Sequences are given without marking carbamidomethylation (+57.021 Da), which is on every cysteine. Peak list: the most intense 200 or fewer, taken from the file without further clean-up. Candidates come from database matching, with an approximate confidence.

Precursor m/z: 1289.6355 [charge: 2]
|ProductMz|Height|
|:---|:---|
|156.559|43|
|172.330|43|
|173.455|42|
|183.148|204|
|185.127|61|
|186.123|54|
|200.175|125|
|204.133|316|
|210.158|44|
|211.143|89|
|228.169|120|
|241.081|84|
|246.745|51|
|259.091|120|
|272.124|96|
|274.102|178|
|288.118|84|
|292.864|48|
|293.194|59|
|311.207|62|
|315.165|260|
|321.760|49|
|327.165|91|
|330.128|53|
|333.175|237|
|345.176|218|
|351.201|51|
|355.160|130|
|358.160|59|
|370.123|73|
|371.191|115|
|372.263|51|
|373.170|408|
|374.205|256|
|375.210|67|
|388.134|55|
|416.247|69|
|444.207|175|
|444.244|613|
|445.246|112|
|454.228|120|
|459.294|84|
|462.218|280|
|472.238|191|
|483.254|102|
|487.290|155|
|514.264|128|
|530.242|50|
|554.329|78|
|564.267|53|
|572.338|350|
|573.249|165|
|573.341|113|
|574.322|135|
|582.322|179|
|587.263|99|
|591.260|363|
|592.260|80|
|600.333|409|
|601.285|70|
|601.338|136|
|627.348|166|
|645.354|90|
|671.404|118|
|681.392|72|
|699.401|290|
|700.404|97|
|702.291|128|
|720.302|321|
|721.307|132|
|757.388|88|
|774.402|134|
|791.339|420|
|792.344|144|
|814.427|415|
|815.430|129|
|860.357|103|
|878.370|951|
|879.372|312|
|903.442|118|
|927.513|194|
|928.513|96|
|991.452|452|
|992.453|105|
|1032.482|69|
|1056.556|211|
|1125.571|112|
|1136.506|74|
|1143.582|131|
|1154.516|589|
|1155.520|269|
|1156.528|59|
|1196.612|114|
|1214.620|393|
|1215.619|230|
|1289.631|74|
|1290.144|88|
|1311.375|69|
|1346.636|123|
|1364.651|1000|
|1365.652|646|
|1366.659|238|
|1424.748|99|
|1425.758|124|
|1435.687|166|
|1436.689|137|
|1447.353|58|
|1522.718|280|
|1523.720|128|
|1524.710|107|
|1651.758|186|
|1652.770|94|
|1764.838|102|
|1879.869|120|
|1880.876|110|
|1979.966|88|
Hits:
  KVTDGVVDLESAPIYLSAEEEEGK (prob. 99%)
PTMs: none
Calculated mass: 2577.2698 Da
Backbone bonds with an ion: 18 of 23
Protein match: DNA-directed RNA polymerase subunit beta (rpoB, A5FIJ3)
Residues: 553-576
Residues the ladder does not order: K1-V2, T3-D4, G5-V6, P13-I14, G23-K24
Identified fragments: y2 = 204.133, y3 = 333.175, y4 = 462.218, y5 = 591.260, y6 = 720.302, y7 = 791.339, y8 = 878.370, y9 = 991.452, y10 = 1154.516, y12 = 1364.651, y13 = 1435.687, y14 = 1522.718, y15 = 1651.758, y16 = 1764.838, y17 = 1879.869, b2 = 228.169, b4 = 444.244, b6 = 600.333, b7 = 699.401, b8 = 814.427, b9 = 927.513, b10 = 1056.556, b11 = 1143.582, b12 = 1214.620, b14 = 1424.748, y2-H2O = 186.123, y3-H2O = 315.165, y4-H2O = 444.207, y5-H2O = 573.249, y6-H2O = 702.291, y8-H2O = 860.357, y10-H2O = 1136.506, y12-H2O = 1346.636, b2-H2O = 210.158, b2-NH3 = 211.143, b3-H2O = 311.207, b5-H2O = 483.254, b6-H2O = 582.322, b7-H2O = 681.392, b11-H2O = 1125.571, b12-H2O = 1196.612, a2 = 200.175, a4 = 416.247, a6 = 572.338, a7 = 671.404, precursor++ = 1289.631, internal EE-H2O = 241.081, internal EE = 259.091, internal DGV = 272.124, internal TDG = 274.102, internal ESA = 288.118, internal AEE = 330.128, internal DLE = 358.160, internal EEE-H2O = 370.123, internal DGVV = 371.191, internal VTDG = 373.170, internal PIY = 374.205, internal EEE = 388.134, internal APIY = 445.246, internal PIYL = 487.290, internal PIYLS = 574.322, internal PIYLSA = 645.354, internal PIY isotope = 375.210, a6 isotope = 573.341, y5 isotope = 592.260, b6 isotope = 601.338, b7 isotope = 700.404, y6 isotope = 721.307, y7 isotope = 792.344, b8 isotope = 815.430, y8 isotope = 879.372, b9 isotope = 928.513, y9 isotope = 992.453, y10 isotope = 1155.520, y10 2nd isotope = 1156.528, b12 isotope = 1215.619, precursor++ isotope = 1290.144, y12 isotope = 1365.652, y12 2nd isotope = 1366.659, b14 isotope = 1425.758, y13 isotope = 1436.689, y14 isotope = 1523.720, y15 isotope = 1652.770, y17 isotope = 1880.876

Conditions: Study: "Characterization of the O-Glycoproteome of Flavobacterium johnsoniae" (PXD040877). Sample source (organism): Flavobacterium johnsoniae UW101. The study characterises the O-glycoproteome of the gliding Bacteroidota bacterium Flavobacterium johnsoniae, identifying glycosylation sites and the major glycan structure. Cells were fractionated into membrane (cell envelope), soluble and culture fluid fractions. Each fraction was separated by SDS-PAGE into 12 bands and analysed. Sample conditions: strain: UW101; material: soluble fraction; extract: SDS-PAGE gel bands, trypsin digest. Digestion of the proteins employed trypsin. Spectra from Orbitrap Fusion Lumos.